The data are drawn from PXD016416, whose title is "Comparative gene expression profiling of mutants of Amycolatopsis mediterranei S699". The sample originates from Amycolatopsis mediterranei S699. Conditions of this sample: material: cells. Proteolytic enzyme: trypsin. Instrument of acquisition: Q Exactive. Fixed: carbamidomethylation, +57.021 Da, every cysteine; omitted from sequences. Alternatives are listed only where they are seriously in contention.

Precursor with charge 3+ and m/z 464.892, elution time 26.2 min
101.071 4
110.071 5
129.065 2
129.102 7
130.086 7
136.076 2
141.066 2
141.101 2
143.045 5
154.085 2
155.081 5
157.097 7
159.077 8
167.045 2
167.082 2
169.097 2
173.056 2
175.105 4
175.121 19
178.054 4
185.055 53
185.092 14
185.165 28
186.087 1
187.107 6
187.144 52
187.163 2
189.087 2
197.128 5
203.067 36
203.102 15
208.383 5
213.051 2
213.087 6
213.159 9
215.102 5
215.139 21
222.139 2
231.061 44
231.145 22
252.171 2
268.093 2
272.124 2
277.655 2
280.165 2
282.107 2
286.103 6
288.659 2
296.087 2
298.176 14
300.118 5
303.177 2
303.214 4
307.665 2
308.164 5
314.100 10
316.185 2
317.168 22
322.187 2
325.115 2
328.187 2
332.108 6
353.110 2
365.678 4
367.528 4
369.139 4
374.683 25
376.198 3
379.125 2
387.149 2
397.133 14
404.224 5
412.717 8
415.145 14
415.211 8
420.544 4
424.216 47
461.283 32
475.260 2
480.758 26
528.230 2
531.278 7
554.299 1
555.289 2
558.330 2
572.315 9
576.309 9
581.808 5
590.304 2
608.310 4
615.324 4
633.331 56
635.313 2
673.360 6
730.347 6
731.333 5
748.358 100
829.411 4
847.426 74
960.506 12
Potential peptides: {"DTDTLVDMANGLK": "tentative, 50%"}
Observed mass: 1391.654 Da
What each peak is: 129.102 (y1-H2O), 130.086 (y1-NH3), 185.165 (internal-LV-CO), 186.087 (internal-AN), 187.107 (internal-VD-CO), 189.087 (a2), 213.159 (internal-LV), 215.102 (internal-VD), 317.168 (y6^2), 332.108 (b3), 365.678 (y7-H2O^2), 374.683 (y7^2), 415.145 (b4-H2O), 415.211 (y8-H2O^2), 424.216 (y8^2), 480.758 (y9^2), 528.230 (b5-H2O), 531.278 (y10^2), 633.331 (y6), 730.347 (y7-H2O), 731.333 (y7-NH3), 748.358 (y7), 829.411 (y8-H2O), 847.426 (y8), 960.506 (y9)